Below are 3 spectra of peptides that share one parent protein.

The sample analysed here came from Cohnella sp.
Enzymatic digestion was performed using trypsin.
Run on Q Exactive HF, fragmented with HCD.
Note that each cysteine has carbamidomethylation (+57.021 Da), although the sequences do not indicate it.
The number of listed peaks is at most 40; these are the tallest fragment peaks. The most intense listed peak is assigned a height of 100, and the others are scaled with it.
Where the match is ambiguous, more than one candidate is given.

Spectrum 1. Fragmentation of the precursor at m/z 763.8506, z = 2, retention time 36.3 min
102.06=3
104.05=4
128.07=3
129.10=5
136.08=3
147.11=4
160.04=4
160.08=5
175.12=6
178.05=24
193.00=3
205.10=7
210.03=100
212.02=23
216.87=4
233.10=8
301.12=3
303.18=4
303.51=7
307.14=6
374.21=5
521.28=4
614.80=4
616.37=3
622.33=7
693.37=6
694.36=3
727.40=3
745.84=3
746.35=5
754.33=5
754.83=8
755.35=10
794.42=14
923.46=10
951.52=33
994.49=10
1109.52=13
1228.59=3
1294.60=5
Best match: MTGQDAETATFAQR
Est. probability: 0.99
Fragment ions:
| m/z | ion |
|---|---|
| 102.06 | immonium E |
| 104.05 | immonium M |
| 175.12 | y1 |
| 205.10 | a2 |
| 233.10 | b2 |
| 301.12 | internal-GQD |
| 303.18 | y2 |
| 374.21 | y3 |
| 521.28 | y4 |
| 622.33 | y5 |
| 693.37 | y6 |
| 794.42 | y7 |
| 923.46 | y8 |
| 994.49 | y9 |
| 1109.52 | y10 |
| 1294.60 | y12 |

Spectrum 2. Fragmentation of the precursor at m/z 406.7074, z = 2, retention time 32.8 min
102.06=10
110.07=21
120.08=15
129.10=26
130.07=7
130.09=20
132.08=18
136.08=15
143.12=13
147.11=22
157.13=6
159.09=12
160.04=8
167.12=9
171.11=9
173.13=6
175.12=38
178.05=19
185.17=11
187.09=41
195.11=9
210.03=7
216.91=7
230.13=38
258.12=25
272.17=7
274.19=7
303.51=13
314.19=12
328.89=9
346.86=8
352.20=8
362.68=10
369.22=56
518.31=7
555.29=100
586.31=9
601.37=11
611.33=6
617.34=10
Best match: AWGEPPR
Est. probability: 0.90
Fragment ions:
| m/z | ion |
|---|---|
| 102.06 | immonium E |
| 159.09 | immonium W |
| 167.12 | internal-PP-28 |
| 175.12 | y1 |
| 195.11 | internal-PP |
| 230.13 | a2 |
| 258.12 | b2 |
| 272.17 | y2 |
| 352.20 | y3-17 |
| 362.68 | y6-17^2+ |
| 369.22 | y3 |
| 555.29 | y5 |

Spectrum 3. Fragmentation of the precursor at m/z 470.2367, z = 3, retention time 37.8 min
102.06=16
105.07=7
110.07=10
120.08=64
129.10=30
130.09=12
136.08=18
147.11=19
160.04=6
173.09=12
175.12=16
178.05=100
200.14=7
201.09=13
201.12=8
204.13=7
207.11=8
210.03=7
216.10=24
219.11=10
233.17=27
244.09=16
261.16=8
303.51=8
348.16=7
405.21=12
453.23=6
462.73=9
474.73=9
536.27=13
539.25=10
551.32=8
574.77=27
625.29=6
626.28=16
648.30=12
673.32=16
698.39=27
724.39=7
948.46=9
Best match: IFAEFQHSASSGK
Est. probability: 0.99
Fragment ions:
| m/z | ion |
|---|---|
| 102.06 | immonium E |
| 110.07 | immonium H |
| 120.08 | immonium F |
| 129.10 | y1-18 |
| 130.09 | y1-17 |
| 147.11 | y1 |
| 204.13 | y2 |
| 233.17 | a2 |
| 261.16 | b2 |
| 348.16 | internal-FAE |
| 474.73 | y9^2+ |
| 536.27 | y6 |
| 539.25 | y10^2+ |
| 574.77 | y11^2+ |
| 648.30 | y12^2+ |
| 673.32 | y7 |
| 948.46 | y9 |

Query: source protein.
2-oxoglutarate dehydrogenase E1 component (odhA, A0ABT6TET2, Cohnella hashimotonis).

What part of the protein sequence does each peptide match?
AWGEPPR (47-53), IFAEFQHSASSGK (269-281), MTGQDAETATFAQR (621-634).

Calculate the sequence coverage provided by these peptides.
The sequence coverage is 34 of 957 residues, equal to 4%.